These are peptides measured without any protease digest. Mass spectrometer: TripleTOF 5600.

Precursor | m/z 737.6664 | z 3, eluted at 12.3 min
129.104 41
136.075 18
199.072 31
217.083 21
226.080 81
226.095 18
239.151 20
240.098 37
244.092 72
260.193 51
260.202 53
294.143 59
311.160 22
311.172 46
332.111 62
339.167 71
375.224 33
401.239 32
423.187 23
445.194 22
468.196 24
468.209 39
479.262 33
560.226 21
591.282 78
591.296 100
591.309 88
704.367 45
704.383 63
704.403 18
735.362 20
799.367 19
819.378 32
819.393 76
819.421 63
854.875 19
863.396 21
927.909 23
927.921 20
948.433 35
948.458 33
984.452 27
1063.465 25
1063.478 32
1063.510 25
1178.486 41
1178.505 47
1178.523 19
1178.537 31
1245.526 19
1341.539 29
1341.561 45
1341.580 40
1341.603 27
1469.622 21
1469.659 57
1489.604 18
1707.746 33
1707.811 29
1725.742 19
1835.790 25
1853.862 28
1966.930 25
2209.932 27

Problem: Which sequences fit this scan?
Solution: ENLEQQKYDDEDISEDIK
Chance of being right: 0.99

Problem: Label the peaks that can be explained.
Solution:
immonium Y 136.075
int SE-H2O 199.072
int SE 217.083
b2-H2O 226.080
b2 244.092
y2 260.193
int SED 332.111
b3-H2O 339.167
y3 375.224
int EDIS 445.194
b4-H2O 468.209
y5 591.296
y6 704.383
y13^2 799.367
y7 819.421
y14-NH3^2 854.875
y14^2 863.396
y15^2 927.921
y8 948.458
y16^2 984.452
y9 1063.478
y10 1178.505
b10-H2O 1245.526
y11 1341.561
y12 1469.659
b12-H2O 1489.604
b14 1707.746